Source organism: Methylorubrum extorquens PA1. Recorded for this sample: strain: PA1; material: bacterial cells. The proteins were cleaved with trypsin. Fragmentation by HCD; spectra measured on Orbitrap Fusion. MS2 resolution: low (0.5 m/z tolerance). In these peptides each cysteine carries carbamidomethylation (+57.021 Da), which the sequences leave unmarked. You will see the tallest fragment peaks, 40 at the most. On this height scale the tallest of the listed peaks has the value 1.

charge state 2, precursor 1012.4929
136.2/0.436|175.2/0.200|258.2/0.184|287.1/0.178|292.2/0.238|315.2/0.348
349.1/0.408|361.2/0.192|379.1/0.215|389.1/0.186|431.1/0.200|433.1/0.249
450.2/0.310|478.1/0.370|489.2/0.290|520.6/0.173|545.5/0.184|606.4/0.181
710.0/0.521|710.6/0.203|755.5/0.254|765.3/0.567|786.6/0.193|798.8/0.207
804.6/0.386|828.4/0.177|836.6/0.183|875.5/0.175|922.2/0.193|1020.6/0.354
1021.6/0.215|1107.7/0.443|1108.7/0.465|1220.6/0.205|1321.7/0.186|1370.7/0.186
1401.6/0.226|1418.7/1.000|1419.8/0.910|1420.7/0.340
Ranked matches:
* SAVGYQPTLSTDMGALQER	firm
Formula: C85H138N24O31S
Mass error: +1.6 ppm
Intensity explained: 58%
Backbone bonds with an ion: 8 of 18
From protein: ATP synthase subunit beta (atpD, A0A1S1P256)
Precursor neutral mass: 2022.971 Da
Peak assignments: 175.2 y(1), 1020.6 y(9), 1107.7 y(10), 1321.7 y(12), 1418.7 y(13), 710.0 y(13)++, 258.2 b(3), 315.2 b(4), 478.1 b(5), 606.4 b(6), 1401.6 y(13)-NH3, 450.2 a(5), 287.1 y(2)-NH3 or a(4), 545.5 y(4) or y(10)-H2O++, 786.6 b(8)-H2O or y(7)-H2O, 804.6 y(7) or b(8), 1220.6 y(11) or b(12), 136.2 imm(Y), 1021.6 y(9) iso1, 1419.8 y(13) iso1